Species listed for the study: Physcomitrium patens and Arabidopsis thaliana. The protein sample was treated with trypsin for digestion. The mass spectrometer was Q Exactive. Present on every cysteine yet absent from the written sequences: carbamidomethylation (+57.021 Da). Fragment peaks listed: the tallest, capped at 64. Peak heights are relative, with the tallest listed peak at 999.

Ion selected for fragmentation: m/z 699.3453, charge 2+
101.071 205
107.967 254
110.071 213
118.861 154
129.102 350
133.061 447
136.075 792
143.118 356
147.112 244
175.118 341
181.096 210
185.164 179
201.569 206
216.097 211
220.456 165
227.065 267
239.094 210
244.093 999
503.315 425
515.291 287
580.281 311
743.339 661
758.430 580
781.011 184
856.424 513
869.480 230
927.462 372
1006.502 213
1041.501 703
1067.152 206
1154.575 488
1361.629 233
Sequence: DQLNALYNYGAR, 99%
Elemental formula: C61H92N18O20
Precursor mass error: +1.8 ppm
Intensity explained: 52%
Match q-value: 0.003
Neutral mass: 1396.676 Da
Order not fixed by the main ion series: D1-Q2, N8-A11
Explained peaks: b2 244.093, imm. Y 136.075, y9 1041.501, y6 743.339, y7 856.424, y10 1154.575, y8 927.462, y1 175.118, y5 580.281, b2-17 227.065, a2 216.097, imm. Q 101.071